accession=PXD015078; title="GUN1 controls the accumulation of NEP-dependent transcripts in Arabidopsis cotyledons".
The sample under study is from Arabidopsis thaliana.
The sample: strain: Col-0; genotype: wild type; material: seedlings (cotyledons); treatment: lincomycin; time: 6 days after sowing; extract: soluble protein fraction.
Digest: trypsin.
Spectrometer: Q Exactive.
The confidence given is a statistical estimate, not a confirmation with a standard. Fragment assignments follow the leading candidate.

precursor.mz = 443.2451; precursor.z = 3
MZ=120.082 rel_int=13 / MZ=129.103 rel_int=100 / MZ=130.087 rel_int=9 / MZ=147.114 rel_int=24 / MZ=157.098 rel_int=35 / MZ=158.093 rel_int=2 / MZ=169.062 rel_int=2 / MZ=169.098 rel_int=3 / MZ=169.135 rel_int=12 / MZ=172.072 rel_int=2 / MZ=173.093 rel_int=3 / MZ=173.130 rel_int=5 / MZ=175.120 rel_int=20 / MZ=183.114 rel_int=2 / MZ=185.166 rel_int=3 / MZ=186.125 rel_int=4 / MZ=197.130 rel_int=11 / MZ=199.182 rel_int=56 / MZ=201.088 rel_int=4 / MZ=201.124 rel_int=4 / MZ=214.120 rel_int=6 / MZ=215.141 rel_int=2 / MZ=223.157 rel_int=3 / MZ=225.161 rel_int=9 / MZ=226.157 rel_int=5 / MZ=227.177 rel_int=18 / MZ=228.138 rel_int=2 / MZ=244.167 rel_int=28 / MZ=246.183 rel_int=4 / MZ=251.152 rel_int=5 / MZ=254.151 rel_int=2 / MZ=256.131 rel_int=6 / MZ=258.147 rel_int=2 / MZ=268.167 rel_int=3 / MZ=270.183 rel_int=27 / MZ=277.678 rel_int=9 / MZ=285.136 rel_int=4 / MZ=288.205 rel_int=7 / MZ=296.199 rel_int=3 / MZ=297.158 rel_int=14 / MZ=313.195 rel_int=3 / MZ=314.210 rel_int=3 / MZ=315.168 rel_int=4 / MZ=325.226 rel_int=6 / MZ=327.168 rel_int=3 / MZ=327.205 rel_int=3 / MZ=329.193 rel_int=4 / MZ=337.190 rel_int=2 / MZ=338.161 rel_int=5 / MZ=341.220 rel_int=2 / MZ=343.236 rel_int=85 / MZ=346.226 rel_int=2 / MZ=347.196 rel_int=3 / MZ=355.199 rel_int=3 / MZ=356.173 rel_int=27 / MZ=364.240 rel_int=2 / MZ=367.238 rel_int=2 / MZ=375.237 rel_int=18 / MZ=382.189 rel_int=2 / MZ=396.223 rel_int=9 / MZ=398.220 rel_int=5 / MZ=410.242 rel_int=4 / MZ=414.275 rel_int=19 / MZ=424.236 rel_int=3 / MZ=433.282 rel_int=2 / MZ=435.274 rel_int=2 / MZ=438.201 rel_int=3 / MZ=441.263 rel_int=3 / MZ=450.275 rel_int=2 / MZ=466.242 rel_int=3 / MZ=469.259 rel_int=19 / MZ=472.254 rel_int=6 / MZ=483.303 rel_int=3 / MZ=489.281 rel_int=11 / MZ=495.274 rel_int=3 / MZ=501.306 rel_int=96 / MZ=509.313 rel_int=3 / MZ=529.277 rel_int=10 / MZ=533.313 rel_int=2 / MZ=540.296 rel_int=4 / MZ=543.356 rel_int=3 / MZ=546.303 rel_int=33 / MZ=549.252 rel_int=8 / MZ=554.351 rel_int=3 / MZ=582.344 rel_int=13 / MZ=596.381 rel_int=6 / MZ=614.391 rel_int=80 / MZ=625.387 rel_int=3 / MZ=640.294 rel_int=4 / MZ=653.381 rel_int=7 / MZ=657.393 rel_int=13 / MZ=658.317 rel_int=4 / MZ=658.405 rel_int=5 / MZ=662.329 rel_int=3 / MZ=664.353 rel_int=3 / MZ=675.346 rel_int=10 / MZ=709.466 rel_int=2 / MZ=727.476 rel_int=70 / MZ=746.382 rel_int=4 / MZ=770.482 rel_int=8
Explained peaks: 120.082 -> immonium F, 158.093 -> y1-NH3+, 175.120 -> y1+, 288.205 -> y2+, 338.161 -> b3-H2O+, 356.173 -> b3+, 375.237 -> y3+, 441.263 -> a4+, 469.259 -> b4+, 472.254 -> y4-NH3+, 489.281 -> y4+, 529.277 -> y5-NH3+, 546.303 -> y5+, 554.351 -> a5+, 582.344 -> b5+, 625.387 -> a6+, 653.381 -> b6+, 658.317 -> y6-NH3+, 675.346 -> y6+, 746.382 -> y7+
Sequence: AFHLLAEGNSIR (99%)
PTMs: none
Elemental formula: C59H94N18O17
Calculated mass: 1326.7044 Da
Precursor error: +6.8 ppm
Share of listed intensity explained: 19%
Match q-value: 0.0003
Neutral mass: 1326.713 Da
Order taken from the database: A1-H3